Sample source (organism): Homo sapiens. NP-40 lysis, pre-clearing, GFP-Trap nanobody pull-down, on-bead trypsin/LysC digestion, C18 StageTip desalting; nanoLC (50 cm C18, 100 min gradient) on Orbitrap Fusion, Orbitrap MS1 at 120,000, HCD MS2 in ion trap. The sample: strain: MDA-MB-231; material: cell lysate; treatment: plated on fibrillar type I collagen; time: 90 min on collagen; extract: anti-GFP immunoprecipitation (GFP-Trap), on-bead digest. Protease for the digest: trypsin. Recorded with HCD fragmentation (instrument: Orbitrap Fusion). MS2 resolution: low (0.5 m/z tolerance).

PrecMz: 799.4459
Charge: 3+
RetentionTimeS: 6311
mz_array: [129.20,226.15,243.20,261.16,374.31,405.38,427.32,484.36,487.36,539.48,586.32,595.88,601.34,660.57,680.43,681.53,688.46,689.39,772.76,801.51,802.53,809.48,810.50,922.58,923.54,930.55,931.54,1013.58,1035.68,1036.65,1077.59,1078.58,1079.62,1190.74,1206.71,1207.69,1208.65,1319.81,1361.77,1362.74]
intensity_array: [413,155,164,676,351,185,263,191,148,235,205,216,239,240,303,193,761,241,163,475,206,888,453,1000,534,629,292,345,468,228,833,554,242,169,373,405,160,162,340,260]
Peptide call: KNLAGPVEIIGNIM(ox)EISNLLNK [very high]
PTMs: oxidation on M14; Molecular formula: C105H182N28O33S; Monoisotopic mass: 2395.3145 Da; Matched intensity: 88%; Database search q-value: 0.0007; Taxon: Homo sapiens
Peak annotations: 922.58: b9; 809.48: b8; 1077.59: y9; 688.46: y6; 261.16: y2; 930.55: y8; 1078.58: y9 isotope; 923.54: b9 isotope; 801.51: y7; 1035.68: b10; 810.50: b8 isotope; 129.20: y1-18; 1206.71: b12; 374.31: y3; 1361.77: y12; 680.43: b7; 931.54: y8 isotope; 427.32: b4; 1362.74: y12 isotope; 689.39: y6 isotope; 660.57: b13^2+; 601.34: y5; 539.48: y9^2+; 1036.65: b10 isotope; 595.88: y10^2+; 802.53: y7 isotope; 484.36: b5; 405.38: b8^2+; 1190.74: y10; 243.20: b2 or y2-18; 1319.81: b13; 226.15: b2-17; 487.36: y4